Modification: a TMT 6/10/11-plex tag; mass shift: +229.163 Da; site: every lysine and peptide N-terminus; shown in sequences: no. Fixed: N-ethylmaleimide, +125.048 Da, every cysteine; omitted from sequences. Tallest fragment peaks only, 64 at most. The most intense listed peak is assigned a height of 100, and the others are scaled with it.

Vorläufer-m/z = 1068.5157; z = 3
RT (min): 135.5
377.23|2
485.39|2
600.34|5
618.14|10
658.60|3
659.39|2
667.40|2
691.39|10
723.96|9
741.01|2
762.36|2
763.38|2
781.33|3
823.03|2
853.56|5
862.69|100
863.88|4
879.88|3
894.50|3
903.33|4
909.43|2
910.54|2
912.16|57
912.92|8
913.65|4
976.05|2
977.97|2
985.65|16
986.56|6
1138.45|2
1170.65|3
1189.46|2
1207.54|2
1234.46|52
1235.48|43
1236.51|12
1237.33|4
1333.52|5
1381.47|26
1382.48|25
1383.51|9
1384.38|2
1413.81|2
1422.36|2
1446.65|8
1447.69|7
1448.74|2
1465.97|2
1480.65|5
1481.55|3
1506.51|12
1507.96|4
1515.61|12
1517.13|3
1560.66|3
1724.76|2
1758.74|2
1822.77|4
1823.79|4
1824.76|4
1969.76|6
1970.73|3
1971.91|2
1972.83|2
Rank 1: VGVDPDQETYINYVFPCFDSAQSVR
Certainty: 0.90
Competing matches: none found
Modifications: only the fixed ones
Monoisotopic mass: 3202.5120 Da
Precursor error: +4.1 ppm
Explained intensity: 81%
Bonds covered: 13 of 24
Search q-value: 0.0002
Source protein: Leucine-rich PPR motif-containing protein, mitochondrial (Lrpprc, Q6PB66)
Residues: 467-491
Taxon: Mus musculus
What each peak is: b3 485.39; b4 600.34; y10++ 618.14; y11++ 691.39; b11++ 723.96; y12++ 741.01; y7 762.36; b12++ 781.33; b13-H2O++ 853.56; b13++ 862.69; y8 909.43; b14++ 912.16; b15++ 985.65; b9 1170.65; y10 1234.46; y10 isotope 1235.48; b10 1333.52; y11 1381.47; y11 isotope 1382.48; b22++ 1422.36; b11 1446.65; b11 isotope 1447.69; y12 1480.65; y12 isotope 1481.55; b24-H2O++ or b24-NH3++ 1506.51; b24++ 1515.61; b12 1560.66; b14 1822.77; b14 isotope 1823.79; b15 1969.76; b15 isotope 1970.73

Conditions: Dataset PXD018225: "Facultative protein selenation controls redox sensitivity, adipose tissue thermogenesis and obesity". The biological material was derived from Mus musculus. The digesting enzyme was trypsin. Note that the data were acquired on LTQ Orbitrap Velos with CID fragmentation. Fragment masses are of low resolution, good to about 0.5 m/z.